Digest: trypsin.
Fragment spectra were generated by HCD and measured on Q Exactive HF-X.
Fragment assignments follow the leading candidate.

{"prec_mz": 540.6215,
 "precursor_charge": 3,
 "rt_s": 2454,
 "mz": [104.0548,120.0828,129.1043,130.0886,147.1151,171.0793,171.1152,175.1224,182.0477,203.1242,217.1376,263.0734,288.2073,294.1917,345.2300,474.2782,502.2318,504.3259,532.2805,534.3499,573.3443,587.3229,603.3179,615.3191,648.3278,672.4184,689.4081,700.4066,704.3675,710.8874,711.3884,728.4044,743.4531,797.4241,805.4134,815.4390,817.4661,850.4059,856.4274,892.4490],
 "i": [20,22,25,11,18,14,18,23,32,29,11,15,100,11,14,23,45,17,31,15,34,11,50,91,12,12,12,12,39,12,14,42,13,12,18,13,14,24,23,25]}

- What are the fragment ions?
  * 175.1224 = y1
* 288.2073 = y2
* 502.2318 = b4
* 532.2805 = y4
* 587.3229 = a5
* 603.3179 = y5
* 615.3191 = b5
* 700.4066 = a6
* 704.3675 = y6
* 728.4044 = b6
* 797.4241 = b7-18
* 805.4134 = y7
* 815.4390 = b7
* 892.4490 = y8

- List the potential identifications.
  #1 TRDEILSTTAEDIR | confident
Probable second peptide in the scan: TPFTGDKEAVVEAVR, 3+, precursor 540.29. Ions: y3 345.2300, y5 573.3443, y6 672.4184, y7 743.4531